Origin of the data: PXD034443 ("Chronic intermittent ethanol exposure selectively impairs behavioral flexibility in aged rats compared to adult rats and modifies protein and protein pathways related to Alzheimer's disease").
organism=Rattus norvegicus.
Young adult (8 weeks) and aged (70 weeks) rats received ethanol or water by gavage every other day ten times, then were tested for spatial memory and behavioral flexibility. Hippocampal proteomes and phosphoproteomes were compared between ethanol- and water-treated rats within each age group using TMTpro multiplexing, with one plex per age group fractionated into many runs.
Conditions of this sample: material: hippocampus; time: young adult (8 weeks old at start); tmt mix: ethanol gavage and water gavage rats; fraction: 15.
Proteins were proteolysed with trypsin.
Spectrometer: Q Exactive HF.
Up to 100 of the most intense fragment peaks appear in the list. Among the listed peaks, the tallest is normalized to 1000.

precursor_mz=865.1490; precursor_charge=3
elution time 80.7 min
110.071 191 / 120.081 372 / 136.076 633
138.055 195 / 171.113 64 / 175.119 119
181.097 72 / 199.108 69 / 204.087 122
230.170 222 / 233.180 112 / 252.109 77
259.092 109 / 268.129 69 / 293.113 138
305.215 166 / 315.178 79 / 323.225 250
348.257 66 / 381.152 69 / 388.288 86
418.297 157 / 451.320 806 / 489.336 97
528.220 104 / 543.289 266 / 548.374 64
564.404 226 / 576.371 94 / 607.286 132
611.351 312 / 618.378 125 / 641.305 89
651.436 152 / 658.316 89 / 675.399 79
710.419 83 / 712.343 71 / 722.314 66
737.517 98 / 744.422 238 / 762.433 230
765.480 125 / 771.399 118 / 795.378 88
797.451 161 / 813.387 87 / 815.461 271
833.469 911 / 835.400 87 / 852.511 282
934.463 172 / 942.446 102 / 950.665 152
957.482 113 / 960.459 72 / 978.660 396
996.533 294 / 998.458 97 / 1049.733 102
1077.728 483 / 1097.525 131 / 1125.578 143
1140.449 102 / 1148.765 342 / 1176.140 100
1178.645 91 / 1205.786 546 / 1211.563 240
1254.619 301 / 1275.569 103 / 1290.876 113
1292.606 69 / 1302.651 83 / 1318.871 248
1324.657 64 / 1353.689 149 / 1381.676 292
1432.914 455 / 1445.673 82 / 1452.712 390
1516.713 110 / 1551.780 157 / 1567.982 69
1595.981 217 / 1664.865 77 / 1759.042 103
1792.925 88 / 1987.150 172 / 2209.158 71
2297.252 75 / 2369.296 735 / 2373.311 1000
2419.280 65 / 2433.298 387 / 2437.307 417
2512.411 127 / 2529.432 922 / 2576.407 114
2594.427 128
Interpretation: [TMTpro]-K[TMTpro]QLVAGINYYLDVEM[Oxidation]GR
Conf.: 99%
Mods: a TMTpro tag on the N-terminus, a TMTpro tag on K1 and oxidation on M15; Mass error: +0.8 ppm; Intensity explained: 36%; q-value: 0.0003; Protein match: Cystatin-C (Cst3, P14841); Protein positions: 74-90; Species: Rattus norvegicus; Precursor neutral mass: 2592.425 Da; Order not fixed by the main ion series: Q2-L3, V13-G16
Fragment ions:
* 136.076 = immonium Y
* 175.119 = y1
* 305.215 = cleaved tag
* 315.178 = y3-CH4SO
* 543.289 = y5-CH4SO
* 607.286 = y5
* 658.316 = y6-CH4SO
* 722.314 = y6
* 737.517 = b1
* 771.399 = y7-CH4SO
* 835.400 = y7
* 934.463 = y8-CH4SO
* 950.665 = a3
* 978.660 = b3
* 998.458 = y8
* 1049.733 = a4
* 1077.728 = b4
* 1097.525 = y9-CH4SO
* 1148.765 = b5
* 1205.786 = b6
* 1211.563 = y10-CH4SO
* 1275.569 = y10
* 1290.876 = a7
* 1318.871 = b7
* 1324.657 = y11-CH4SO
* 1381.676 = y12-CH4SO
* 1432.914 = b8
* 1445.673 = y12
* 1452.712 = y13-CH4SO
* 1516.713 = y13
* 1551.780 = y14-CH4SO
* 1567.982 = a9
* 1595.981 = b9
* 1664.865 = y15-CH4SO
* 1759.042 = b10
* 1792.925 = y16-CH4SO
* 1987.150 = b12